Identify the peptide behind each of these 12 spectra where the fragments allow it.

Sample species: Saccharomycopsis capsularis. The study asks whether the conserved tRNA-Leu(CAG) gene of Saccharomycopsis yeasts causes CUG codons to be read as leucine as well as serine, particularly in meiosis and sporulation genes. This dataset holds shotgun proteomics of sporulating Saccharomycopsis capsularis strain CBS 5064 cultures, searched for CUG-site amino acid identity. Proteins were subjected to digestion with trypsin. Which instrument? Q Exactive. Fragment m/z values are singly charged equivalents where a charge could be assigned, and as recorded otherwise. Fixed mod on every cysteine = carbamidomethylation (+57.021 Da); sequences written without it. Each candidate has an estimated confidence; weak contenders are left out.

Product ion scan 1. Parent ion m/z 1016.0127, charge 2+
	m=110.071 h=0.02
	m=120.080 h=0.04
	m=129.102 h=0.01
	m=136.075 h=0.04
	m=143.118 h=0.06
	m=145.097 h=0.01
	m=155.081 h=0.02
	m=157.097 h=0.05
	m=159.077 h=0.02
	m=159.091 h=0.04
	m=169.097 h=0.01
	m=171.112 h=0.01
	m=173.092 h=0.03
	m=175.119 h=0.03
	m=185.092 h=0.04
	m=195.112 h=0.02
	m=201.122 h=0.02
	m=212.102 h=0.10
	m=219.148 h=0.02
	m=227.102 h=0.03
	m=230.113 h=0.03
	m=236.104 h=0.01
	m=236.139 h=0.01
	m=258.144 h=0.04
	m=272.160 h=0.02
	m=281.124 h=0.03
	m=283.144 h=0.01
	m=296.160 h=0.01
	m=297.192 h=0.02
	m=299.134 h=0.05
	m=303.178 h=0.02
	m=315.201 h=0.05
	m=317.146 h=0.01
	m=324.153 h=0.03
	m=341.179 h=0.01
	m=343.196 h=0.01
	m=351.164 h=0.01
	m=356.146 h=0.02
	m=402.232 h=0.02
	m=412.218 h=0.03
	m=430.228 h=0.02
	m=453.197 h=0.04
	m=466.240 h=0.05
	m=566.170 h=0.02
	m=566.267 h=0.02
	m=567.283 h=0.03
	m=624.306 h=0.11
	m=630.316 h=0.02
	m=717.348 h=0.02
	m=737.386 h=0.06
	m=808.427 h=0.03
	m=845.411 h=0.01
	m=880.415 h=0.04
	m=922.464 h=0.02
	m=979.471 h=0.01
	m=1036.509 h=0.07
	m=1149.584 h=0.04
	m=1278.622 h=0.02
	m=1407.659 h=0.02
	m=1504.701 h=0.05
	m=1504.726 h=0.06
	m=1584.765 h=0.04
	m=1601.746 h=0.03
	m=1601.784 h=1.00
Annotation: nothing assigned
Peptide: unassigned

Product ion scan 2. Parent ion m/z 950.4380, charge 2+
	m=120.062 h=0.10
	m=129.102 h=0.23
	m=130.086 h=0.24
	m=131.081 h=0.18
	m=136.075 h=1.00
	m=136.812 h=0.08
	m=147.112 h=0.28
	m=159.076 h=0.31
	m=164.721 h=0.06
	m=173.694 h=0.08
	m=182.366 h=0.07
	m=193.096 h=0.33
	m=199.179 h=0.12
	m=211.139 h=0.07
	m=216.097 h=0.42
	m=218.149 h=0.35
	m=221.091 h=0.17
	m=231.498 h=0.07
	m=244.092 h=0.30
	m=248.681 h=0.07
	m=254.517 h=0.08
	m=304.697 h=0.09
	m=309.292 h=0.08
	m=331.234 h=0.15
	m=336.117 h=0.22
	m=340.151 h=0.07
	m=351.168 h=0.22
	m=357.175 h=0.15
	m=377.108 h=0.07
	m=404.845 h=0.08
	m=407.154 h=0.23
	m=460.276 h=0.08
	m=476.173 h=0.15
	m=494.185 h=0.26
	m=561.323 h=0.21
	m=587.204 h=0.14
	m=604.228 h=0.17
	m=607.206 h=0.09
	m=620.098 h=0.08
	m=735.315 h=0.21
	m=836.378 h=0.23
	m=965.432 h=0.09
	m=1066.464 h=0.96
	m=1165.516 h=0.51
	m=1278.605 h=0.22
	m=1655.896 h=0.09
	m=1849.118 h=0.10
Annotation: nothing assigned
Peptide: unknown

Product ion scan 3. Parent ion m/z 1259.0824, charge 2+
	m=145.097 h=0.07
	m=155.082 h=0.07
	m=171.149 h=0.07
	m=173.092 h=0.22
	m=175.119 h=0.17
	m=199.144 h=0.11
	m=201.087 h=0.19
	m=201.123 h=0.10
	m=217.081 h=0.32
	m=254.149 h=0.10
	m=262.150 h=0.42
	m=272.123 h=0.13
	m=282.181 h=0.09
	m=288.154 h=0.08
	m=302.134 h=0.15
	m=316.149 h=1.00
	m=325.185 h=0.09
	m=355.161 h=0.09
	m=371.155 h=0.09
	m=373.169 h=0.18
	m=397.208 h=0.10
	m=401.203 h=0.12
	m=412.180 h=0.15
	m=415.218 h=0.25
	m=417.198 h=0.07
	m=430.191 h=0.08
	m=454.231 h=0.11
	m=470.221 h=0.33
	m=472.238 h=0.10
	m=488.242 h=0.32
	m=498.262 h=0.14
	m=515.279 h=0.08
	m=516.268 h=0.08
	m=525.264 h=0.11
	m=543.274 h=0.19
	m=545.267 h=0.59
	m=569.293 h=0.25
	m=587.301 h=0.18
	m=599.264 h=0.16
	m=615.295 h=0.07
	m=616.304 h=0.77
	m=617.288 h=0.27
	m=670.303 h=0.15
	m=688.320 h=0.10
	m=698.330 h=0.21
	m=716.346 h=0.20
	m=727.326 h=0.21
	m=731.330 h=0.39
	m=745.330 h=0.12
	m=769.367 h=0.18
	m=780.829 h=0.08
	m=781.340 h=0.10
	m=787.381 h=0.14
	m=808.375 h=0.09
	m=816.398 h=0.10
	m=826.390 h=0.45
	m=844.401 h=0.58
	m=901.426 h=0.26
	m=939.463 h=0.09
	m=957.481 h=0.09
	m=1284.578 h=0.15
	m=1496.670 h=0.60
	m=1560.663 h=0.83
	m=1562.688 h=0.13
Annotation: 470.22 (b5-H2O) | 217.08 (b2) | 488.24 (b5) | 175.12 (y1) | 401.20 (b4)
Peptide: DTAISM(ox)NNPFLGQNFNFSGRDR (weak)

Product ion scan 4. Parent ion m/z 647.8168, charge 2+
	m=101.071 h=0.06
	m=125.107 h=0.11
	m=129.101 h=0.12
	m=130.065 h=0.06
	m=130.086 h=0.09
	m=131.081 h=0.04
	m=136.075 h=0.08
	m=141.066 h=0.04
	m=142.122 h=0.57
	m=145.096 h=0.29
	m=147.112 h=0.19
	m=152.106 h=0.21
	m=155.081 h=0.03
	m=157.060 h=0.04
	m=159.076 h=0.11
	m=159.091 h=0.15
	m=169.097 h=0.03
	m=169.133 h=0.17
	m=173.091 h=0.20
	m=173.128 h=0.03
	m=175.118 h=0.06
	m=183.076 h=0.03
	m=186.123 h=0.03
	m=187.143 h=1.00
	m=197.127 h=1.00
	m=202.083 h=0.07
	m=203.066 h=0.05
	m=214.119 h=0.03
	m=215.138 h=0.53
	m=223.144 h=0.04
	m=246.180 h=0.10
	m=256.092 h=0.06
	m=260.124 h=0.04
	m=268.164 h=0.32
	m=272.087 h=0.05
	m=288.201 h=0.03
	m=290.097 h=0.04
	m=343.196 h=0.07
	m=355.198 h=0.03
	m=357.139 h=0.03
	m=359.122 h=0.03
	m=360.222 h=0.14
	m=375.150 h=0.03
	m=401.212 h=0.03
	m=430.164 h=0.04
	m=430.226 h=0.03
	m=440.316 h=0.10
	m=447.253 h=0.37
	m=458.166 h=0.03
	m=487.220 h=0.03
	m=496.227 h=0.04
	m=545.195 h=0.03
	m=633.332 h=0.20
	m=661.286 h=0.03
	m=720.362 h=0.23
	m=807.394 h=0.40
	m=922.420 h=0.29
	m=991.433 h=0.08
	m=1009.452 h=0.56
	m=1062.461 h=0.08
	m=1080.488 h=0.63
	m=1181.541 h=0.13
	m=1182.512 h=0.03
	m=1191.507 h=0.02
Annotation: nothing assigned
Peptide: no reliable match

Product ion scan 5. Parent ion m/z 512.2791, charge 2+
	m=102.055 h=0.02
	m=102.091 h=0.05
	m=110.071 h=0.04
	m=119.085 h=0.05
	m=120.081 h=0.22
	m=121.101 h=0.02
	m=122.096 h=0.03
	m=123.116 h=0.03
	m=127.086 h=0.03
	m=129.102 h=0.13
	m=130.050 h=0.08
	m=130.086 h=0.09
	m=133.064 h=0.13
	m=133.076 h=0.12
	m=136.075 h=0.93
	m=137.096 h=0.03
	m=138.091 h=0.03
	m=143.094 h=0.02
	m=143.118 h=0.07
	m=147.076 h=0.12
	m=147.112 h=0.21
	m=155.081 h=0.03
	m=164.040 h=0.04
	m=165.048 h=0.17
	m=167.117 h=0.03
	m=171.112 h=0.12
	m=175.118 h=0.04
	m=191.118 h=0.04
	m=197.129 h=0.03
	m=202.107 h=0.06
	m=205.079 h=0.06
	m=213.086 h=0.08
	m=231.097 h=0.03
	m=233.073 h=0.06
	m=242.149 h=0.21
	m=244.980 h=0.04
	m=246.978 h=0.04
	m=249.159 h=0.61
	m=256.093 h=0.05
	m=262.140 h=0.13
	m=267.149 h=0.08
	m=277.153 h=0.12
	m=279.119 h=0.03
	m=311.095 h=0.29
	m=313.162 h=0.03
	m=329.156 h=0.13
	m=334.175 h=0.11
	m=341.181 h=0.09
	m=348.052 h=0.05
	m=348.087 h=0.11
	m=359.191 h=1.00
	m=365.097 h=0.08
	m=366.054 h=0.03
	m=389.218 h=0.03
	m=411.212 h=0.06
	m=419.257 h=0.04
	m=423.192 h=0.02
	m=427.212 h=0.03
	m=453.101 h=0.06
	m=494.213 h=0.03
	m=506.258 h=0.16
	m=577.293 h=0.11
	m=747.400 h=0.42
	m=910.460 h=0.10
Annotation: nothing assigned
Peptide: unassigned

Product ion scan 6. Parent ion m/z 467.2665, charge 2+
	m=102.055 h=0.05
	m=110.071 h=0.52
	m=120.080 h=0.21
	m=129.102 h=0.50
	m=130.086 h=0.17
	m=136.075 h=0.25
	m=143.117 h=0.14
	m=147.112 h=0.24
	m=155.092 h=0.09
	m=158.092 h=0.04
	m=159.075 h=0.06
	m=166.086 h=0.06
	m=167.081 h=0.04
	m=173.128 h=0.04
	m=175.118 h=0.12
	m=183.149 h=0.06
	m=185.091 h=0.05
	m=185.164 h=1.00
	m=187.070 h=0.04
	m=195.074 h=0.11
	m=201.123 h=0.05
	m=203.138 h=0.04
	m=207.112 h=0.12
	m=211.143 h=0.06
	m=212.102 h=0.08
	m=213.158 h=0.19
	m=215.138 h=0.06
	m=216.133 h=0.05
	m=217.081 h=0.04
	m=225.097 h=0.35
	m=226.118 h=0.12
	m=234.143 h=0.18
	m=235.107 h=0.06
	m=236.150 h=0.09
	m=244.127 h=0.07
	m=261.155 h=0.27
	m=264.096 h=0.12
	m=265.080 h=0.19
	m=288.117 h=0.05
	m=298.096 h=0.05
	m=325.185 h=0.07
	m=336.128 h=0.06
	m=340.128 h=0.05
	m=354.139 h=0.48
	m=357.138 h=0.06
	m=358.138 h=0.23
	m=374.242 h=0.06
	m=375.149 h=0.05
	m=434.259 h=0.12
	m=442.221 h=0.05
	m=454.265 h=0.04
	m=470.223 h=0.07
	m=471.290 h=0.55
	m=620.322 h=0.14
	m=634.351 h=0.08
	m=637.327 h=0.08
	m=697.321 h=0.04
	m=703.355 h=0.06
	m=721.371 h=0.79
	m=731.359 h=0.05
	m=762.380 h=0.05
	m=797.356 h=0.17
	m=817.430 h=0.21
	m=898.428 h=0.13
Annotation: 185.16 (a2) | 721.37 (y7) | 129.10 (y1-H2O) | 147.11 (y1) | 817.43 (y8-NH3) | 213.16 (b2) | 234.14 (y2) | 130.09 (y1-NH3) | 620.32 (y6) | 434.26 (y4) | 703.36 (y7-H2O) | 102.06 (E immonium) | 375.15 (internal TGES) | 216.13 (y2-H2O) | 288.12 (internal TGE)
Peptide: VITGESLSK (strong)
Modified residues: none
Molecular formula: C40H72N10O15
Theoretical neutral mass: 932.5179 Da
Precursor mass error: +0.6 ppm
Intensity explained: 39%

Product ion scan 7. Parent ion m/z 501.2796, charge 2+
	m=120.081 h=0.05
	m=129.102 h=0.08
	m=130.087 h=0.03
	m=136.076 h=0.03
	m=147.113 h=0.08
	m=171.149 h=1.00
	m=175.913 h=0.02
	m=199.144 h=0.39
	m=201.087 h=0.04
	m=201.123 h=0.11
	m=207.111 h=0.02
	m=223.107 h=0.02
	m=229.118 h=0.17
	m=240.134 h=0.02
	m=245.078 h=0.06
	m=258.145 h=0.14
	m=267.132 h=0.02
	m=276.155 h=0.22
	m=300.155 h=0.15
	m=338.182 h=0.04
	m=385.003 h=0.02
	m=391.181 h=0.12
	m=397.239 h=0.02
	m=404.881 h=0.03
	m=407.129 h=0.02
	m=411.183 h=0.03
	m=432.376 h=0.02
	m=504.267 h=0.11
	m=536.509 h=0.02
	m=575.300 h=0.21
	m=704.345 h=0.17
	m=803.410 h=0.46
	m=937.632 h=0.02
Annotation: nothing assigned
Peptide: no confident match

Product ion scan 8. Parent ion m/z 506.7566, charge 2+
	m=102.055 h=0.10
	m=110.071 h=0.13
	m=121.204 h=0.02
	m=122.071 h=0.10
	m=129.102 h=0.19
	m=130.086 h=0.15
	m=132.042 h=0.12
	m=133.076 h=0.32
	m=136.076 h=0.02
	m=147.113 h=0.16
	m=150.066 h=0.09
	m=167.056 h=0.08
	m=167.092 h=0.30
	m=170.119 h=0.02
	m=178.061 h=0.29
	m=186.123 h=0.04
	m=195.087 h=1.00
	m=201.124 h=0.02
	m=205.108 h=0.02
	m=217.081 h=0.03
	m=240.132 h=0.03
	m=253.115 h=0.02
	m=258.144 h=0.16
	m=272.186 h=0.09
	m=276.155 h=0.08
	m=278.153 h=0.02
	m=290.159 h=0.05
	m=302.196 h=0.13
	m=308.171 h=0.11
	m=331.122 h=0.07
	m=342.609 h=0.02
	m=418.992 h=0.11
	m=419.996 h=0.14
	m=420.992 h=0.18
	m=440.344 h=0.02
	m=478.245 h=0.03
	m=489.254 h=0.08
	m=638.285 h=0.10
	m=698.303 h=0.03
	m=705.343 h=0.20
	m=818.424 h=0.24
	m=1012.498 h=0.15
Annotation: nothing assigned
Peptide: unassigned

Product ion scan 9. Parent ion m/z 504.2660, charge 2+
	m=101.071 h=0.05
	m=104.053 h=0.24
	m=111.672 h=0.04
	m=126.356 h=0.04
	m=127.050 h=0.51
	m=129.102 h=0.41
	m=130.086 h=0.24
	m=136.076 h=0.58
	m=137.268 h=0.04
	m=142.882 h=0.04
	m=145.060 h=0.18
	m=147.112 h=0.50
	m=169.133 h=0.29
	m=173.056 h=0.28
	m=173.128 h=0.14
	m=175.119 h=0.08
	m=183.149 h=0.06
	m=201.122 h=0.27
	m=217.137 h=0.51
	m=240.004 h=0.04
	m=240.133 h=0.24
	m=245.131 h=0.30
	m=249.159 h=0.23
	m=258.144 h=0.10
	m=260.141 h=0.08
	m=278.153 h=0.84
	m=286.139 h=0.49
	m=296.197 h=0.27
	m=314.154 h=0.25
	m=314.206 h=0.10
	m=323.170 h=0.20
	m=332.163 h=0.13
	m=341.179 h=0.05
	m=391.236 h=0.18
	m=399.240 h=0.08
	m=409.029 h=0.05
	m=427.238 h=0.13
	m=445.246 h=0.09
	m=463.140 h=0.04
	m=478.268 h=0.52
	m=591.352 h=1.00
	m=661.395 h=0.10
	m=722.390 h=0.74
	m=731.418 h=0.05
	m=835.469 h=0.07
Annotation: 591.35 (y5) | 722.39 (y6) | 478.27 (y4) | 217.14 (internal LM-CO) | 147.11 (y1) | 286.14 (b3) | 129.10 (y1-H2O) | 245.13 (internal LM) | 173.06 (b2) | 130.09 (y1-NH3) | 104.05 (M immonium) | 145.06 (a2) | 332.16 (internal AIM(ox)) | 258.14 (a3) | 445.25 (internal IAIM(ox)) | 835.47 (y7)
Peptide: GDLMIAIM(ox)K (weak) or GDLM(ox)IAIMK (very weak)
Too few site-determining ions to place the modification firmly.

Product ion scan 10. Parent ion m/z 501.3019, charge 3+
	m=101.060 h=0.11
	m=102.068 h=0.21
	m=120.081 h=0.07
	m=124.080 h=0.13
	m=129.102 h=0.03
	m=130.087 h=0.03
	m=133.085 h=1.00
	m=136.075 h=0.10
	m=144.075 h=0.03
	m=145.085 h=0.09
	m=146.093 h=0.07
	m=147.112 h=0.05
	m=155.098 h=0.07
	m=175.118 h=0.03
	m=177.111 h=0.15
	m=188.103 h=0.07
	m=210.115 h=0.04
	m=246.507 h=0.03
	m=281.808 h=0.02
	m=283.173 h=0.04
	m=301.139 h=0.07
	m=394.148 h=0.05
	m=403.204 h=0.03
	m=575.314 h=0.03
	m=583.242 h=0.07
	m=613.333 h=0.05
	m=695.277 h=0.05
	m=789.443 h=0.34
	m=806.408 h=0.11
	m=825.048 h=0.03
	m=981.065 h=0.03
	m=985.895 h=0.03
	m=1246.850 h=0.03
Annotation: nothing assigned
Peptide: unidentified

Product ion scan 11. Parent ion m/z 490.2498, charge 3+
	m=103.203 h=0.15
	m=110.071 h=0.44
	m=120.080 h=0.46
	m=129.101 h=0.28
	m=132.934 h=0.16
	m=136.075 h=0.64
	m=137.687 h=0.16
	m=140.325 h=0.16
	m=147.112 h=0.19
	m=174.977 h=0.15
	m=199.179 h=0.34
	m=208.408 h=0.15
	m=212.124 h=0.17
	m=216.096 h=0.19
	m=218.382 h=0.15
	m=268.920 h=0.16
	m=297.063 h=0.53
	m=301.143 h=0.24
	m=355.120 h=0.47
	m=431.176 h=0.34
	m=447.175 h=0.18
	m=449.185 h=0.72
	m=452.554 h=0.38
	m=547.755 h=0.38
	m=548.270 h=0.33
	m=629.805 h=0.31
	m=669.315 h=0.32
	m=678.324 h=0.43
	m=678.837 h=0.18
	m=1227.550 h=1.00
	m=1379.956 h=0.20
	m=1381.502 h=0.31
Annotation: nothing assigned
Peptide: no reliable match

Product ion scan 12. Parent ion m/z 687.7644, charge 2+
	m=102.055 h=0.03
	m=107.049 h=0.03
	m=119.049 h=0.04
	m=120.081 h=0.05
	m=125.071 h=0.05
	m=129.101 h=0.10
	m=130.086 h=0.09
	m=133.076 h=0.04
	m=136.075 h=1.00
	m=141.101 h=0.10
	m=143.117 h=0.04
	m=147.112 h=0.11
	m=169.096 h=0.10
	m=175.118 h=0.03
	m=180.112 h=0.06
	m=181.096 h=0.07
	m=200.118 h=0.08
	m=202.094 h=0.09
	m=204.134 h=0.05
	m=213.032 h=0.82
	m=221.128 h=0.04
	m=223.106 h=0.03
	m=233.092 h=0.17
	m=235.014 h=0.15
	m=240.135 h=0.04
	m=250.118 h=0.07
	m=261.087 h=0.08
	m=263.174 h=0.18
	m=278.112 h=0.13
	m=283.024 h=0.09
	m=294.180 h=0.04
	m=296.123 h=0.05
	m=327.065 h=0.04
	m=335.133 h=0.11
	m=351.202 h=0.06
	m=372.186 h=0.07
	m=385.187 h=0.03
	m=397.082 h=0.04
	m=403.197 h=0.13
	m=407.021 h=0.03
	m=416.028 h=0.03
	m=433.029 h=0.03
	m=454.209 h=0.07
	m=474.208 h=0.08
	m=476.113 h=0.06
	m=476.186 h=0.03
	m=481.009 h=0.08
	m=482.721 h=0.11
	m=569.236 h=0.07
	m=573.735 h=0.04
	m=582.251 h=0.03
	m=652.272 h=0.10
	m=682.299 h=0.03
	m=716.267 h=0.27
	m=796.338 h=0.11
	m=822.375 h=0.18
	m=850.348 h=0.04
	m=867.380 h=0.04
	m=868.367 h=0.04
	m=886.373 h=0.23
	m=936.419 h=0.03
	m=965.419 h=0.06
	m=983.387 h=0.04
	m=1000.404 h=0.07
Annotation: nothing assigned
Peptide: unknown